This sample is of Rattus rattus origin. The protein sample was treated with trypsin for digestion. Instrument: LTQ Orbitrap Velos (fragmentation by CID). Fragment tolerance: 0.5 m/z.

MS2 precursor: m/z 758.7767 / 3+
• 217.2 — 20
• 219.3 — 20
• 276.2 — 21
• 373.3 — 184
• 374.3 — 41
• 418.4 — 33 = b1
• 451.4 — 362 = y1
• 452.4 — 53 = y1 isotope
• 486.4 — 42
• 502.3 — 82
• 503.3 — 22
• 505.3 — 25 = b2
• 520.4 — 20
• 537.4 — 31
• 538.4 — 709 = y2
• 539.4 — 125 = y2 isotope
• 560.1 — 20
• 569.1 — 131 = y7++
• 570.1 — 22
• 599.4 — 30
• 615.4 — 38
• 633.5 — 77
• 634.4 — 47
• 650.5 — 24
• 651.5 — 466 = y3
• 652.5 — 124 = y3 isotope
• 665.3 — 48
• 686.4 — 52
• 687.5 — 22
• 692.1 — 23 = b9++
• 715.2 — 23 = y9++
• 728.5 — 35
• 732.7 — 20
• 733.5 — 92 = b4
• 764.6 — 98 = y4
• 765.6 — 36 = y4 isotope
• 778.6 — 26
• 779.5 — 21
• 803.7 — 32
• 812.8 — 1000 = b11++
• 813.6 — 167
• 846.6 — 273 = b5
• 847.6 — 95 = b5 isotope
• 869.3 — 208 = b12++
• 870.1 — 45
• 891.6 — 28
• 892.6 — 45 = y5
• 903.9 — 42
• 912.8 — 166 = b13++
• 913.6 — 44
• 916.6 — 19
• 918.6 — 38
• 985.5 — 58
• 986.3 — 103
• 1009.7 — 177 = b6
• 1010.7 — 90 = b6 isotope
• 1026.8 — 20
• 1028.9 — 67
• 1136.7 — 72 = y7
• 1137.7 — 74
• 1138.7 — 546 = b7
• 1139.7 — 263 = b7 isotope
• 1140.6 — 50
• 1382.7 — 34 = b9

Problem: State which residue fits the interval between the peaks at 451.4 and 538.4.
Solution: Observed difference: 87.0. Matching residue: serine (S). Residue mass: 87.0.

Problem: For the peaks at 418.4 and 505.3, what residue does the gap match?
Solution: The observed gap, 86.9, agrees with the residue mass of serine (S), 87.0.

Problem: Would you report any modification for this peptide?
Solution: Yes; an iTRAQ 8-plex tag on the N-terminus and an iTRAQ 8-plex tag on K14.

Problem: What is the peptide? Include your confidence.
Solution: (itraq8)-LSEVIYEPFQLLSK(itraq8)
Confidence in the match: confident, 99%

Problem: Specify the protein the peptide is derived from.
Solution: Testis expressed 2 (Tex2, G3V9L1, Rattus norvegicus), residues 294 to 307.

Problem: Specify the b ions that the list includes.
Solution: b1, b2, b4, b5, b6, b7, b9, b11, b12 and b13.